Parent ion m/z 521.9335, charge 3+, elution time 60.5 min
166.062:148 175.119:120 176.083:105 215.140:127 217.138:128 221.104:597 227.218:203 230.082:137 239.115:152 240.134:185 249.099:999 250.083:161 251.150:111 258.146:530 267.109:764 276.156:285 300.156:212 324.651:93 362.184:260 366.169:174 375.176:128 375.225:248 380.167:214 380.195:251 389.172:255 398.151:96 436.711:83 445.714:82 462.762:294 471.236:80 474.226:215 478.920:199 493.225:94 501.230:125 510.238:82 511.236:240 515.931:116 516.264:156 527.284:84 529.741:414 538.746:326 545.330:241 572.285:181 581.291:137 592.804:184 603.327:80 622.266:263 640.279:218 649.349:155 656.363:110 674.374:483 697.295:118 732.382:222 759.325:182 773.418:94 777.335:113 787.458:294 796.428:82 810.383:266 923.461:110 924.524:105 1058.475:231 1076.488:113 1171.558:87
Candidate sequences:
  EHIMEHLEGIVEK	0.99
Mods: none | Elemental formula: C68H110N18O22S | Explained intensity: 71% | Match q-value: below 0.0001 | From protein: Mcfd2 protein (mcfd2, Q5XJ39) | Residues: 58-70 | Observed mass: 1562.779 Da | Order taken from the database: E12-K13
Fragment ions:
166.062 148 n/a
175.119 120 n/a
176.083 105 n/a
215.140 127 n/a
217.138 128 n/a
221.104 597 n/a
227.218 203 n/a
230.082 137 n/a
239.115 152 a2
240.134 185 n/a
249.099 999 b2-H2O
250.083 161 n/a
251.150 111 HI internal
258.146 530 y2-H2O
267.109 764 b2
276.156 285 y2
300.156 212 LEG internal
324.651 93 n/a
362.184 260 b3-H2O
366.169 174 n/a
375.176 128 n/a
375.225 248 y3
380.167 214 b6-H2O^2
380.195 251 b3
389.172 255 b6^2
398.151 96 MEH internal
436.711 83 b7-H2O^2
445.714 82 b7^2
462.762 294 y8^2
471.236 80 n/a
474.226 215 n/a
478.920 199 y12^3
493.225 94 b4-H2O
501.230 125 b8-H2O^2
510.238 82 b8^2
511.236 240 b4
515.931 116 prec-H2O^3
516.264 156 prec-NH3^3
527.284 84 y9^2
529.741 414 b9-H2O^2
538.746 326 b9^2
545.330 241 y5
572.285 181 n/a
581.291 137 n/a
592.804 184 y10^2
603.327 80 n/a
622.266 263 b5-H2O
640.279 218 b5
649.349 155 y11^2
656.363 110 y6-H2O
674.374 483 y6
697.295 118 n/a
732.382 222 n/a
759.325 182 b6-H2O
773.418 94 n/a
777.335 113 b6
787.458 294 y7
796.428 82 n/a
810.383 266 n/a
923.461 110 n/a
924.524 105 y8
1058.475 231 b9-H2O
1076.488 113 b9
1171.558 87 b10-H2O

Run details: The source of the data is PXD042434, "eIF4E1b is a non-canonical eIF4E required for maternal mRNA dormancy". The sample derives from Danio rerio. Digestion protease: trypsin. Fragment ions were generated by HCD.